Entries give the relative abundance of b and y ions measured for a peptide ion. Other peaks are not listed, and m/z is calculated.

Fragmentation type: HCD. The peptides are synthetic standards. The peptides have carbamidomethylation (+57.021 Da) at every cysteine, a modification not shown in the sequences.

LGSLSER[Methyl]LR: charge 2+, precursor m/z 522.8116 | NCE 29
	171.113[45] = b2
	175.119[100] = y1
	258.145[48] = b3
	288.203[16] = y2
	337.701[6] = y5 2+
	371.229[4] = b4
	394.243[19] = y6 2+
	437.759[42] = y7 2+
	458.320[36] = y3
	466.270[46] = y8 2+
	674.394[19] = y5
	757.420[26] = b7
	870.504[43] = b8
	931.532[14] = y8

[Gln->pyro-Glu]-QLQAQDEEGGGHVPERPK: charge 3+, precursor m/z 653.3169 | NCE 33
	225.123[19] = b2
	244.166[6] = y2
	313.685[5] = y5 2+
	353.182[73] = b3
	400.267[5] = y3
	424.219[12] = b4
	431.748[3] = y7 2+
	460.259[2] = y8 2+
	488.770[2] = y9 2+
	517.281[14] = y10 2+
	529.309[3] = y4
	581.802[11] = y11 2+
	626.362[100] = y5
	646.323[13] = y12 2+
	703.837[31] = y13 2+
	725.430[16] = y6
	767.866[12] = y14 2+
	803.384[25] = y15 2+
	862.489[5] = y7
	919.511[3] = y8
	976.532[3] = y9
	1033.554[9] = y10
	1162.596[3] = y11
	1291.639[1] = y12
	1406.666[2] = y13

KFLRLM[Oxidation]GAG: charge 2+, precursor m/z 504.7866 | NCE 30
	147.076[7] = y2
	204.098[6] = y3
	276.171[11] = b2
	351.133[4] = y4
	389.255[4] = b3
	403.241[11] = b6 2+
	431.752[12] = b7 2+
	440.739[3] = y8 2+
	467.271[42] = b8 2+
	545.356[7] = b4
	620.318[15] = y6
	733.403[72] = y7
	805.475[11] = b6
	862.497[4] = b7
	880.471[100] = y8